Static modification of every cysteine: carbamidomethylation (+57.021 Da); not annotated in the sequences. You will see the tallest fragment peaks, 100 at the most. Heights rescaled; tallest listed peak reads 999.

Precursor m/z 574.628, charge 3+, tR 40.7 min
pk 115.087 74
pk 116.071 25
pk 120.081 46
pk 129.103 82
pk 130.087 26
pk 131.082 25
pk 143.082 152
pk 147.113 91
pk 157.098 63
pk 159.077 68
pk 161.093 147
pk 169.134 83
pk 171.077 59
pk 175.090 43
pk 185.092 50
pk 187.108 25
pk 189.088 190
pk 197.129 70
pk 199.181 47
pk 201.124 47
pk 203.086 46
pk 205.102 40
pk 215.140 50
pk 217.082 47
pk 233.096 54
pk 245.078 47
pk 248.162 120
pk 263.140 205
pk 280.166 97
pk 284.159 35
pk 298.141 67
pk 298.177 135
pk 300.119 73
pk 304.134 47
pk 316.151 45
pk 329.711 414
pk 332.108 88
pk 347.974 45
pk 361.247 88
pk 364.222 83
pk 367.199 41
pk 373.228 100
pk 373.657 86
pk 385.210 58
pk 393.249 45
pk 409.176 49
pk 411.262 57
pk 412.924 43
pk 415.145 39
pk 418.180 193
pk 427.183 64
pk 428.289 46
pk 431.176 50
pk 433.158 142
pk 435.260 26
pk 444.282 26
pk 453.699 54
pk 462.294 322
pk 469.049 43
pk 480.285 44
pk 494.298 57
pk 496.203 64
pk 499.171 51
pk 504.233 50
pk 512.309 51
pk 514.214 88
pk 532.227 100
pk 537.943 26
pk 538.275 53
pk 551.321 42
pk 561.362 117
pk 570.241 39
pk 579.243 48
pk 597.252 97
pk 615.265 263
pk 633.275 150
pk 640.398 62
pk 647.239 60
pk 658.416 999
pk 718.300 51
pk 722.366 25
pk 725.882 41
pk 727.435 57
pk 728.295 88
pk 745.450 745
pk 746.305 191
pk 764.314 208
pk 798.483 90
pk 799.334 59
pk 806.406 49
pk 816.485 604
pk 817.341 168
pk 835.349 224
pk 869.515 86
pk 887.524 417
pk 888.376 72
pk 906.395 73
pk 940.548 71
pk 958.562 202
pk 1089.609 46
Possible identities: {"TSEDVTMAAASPVTLTK": 0.99}
Modifications: none; Chemical formula: C72H124N18O28S; Calculated monoisotopic mass: 1720.8553 Da; Explained intensity: 81%; Source protein: Uncharacterized protein C11orf24 (C11orf24, Q96F05); Location: 51-67; Neutral mass: 1720.862 Da
Peak annotations: 147.113 y1 +K, 248.162 y2 +T, 361.247 y3 +L, 462.294 y4 +T, 561.362 y5 +V, 658.416 y6 +P, 329.711 y6++, 745.450 y7 +S, 373.228 y7++, 816.485 y8 +A, 887.524 y9 +A, 958.562 y10 +A, 1089.609 y11 +M, 189.088 b2 +TS, 433.158 b4 +ED, 532.227 b5 +V, 633.275 b6 +T, 764.314 b7 +M, 835.349 b8 +A, 906.395 b9 +A, 129.103 y1-H2O, 130.087 y1-NH3, 116.071 y2-NH3++, 444.282 y4-H2O, 727.435 y7-H2O, 364.222 y7-H2O++, 869.515 y9-H2O, 435.260 y9-H2O++, 940.548 y10-H2O, 171.077 b2-H2O, 300.119 b3-H2O, 415.145 b4-H2O, 514.214 b5-H2O, 615.265 b6-H2O, 746.305 b7-H2O, 817.341 b8-H2O, 888.376 b9-H2O, 161.093 a2, 504.233 a5, 115.087 AA-CO internal, 131.082 AS-CO internal, 143.082 AA internal, 157.098 SP-CO internal, 159.077 AS internal, 169.134 PV-CO internal, 175.090 MA-CO internal, 185.092 SP internal, 197.129 PV internal, 201.124 VT internal, 203.086 MA internal, 205.102 TM-CO internal, 215.140 TL internal, 217.082 SE internal, 233.096 TM internal, 245.078 ED internal, 280.166 PVT-H2O internal, 284.159 SPV internal, 298.141 DVT-H2O internal, 298.177 PVT internal, 304.134 TMA internal, 316.151 DVT internal, 332.108 SED internal, 385.210 SPVT internal, 411.262 PVTL internal, 431.176 SEDV internal, 512.309 PVTLT internal

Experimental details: Organism(s): Homo sapiens. Proteolytic enzyme: trypsin. Fragment ions were generated by HCD.